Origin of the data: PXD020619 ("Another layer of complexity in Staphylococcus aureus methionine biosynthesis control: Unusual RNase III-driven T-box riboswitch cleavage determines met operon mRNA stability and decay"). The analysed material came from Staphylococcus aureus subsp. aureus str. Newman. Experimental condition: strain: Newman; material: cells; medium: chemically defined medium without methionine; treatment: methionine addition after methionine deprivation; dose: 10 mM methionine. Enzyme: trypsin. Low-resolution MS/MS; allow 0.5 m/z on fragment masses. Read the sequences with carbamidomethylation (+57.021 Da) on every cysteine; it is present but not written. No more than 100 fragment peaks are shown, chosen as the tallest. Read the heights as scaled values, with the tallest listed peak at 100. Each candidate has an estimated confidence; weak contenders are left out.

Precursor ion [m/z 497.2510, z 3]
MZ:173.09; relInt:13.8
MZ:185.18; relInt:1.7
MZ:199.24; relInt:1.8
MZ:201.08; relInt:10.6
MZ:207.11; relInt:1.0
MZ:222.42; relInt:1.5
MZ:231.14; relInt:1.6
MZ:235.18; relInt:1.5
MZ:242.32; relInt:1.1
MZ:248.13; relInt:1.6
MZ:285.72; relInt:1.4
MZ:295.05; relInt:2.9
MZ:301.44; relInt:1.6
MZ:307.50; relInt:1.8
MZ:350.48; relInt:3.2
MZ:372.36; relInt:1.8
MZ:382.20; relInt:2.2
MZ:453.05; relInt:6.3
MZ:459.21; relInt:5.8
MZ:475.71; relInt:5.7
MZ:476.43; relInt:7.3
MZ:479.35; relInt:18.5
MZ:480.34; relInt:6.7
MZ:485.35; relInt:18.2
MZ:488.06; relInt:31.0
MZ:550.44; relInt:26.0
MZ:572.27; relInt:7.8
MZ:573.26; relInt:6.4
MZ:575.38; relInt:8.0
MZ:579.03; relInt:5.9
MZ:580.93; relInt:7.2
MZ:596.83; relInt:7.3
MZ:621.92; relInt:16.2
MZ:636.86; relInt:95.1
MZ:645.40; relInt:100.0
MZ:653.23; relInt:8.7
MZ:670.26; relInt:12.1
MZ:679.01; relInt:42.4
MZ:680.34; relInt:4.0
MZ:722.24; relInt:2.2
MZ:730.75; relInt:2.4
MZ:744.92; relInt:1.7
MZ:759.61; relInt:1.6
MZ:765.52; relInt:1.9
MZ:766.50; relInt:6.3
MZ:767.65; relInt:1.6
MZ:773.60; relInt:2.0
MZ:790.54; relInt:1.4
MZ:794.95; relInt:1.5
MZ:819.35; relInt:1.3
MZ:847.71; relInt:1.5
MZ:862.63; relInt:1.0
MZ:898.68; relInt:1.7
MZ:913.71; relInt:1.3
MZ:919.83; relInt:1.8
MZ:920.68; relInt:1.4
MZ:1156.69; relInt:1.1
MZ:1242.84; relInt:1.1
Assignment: SIEELKKEDGLND
P(correct): 0.99
Mods: none
Chemical formula: C62H104N16O26
Calculated mass: 1488.7308 Da
Mass error: +0.3 ppm
Bonds covered: 7 of 12
Assignments: 580.93 = y10++ | 645.40 = y11++ +E | 201.08 = b2 +SI | 459.21 = b4 +EE | 572.27 = b5 +L | 479.35 = b8++ +KKE | 621.92 = b11++ +DGL | 679.01 = b12++ +N | 453.05 = b12+++ | 173.09 = a2 | 670.26 = b12-H2O++ or b12-NH3++